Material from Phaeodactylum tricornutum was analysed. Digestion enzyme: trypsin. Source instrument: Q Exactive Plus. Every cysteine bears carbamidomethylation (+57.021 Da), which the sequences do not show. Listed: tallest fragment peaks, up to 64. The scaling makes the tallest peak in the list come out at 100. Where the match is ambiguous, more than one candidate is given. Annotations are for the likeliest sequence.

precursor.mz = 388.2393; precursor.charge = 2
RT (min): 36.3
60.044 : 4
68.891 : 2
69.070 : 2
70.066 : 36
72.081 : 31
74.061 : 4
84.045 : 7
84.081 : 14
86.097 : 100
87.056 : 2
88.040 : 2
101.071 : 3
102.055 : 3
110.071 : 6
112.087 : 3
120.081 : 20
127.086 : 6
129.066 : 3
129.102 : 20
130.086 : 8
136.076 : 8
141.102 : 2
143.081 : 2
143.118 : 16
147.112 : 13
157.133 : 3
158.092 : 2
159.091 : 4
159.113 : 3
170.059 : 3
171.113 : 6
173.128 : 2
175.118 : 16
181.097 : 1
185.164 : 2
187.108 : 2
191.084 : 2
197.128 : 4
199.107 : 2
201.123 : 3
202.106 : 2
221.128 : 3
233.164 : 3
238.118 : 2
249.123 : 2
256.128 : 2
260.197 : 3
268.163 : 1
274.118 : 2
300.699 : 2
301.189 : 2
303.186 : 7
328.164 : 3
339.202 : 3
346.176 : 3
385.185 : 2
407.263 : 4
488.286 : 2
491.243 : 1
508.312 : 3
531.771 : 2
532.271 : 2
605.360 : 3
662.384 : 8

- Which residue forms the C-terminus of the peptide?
  That is lysine (K).

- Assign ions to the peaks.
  [(147.112, "y1 +K"), (260.197, "y2 +I"), (407.263, "y3 +F"), (508.312, "y4 +T"), (605.360, "y5 +P"), (303.186, "y5^2"), (662.384, "y6 +G"), (171.113, "b2 +LG"), (268.163, "b3 +P"), (129.102, "y1-H2O"), (130.086, "y1-NH3"), (143.118, "a2"), (181.097, "internal PT-H2O"), (199.107, "internal PT"), (221.128, "internal TF-CO"), (238.118, "internal GPT-H2O"), (249.123, "internal TF"), (256.128, "internal GPT"), (328.164, "internal PTF-H2O"), (346.176, "internal PTF"), (70.066, "immonium P"), (74.061, "immonium T"), (84.081, "immonium K-NH3"), (86.097, "immonium L/I"), (120.081, "immonium F")]

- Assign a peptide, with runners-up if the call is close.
  1. LGPTFIK (99%)

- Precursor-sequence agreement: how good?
  From the calculated m/z, 388.2393, an error of +0.1 ppm follows.

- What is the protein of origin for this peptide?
  ABC1 atypical kinase-like domain-containing protein (PHATRDRAFT_50052, B7GCR8), residues 264 to 270; number of other genes with the same peptide: 2.

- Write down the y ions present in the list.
  y1, y2, y3, y4, y5 and y6.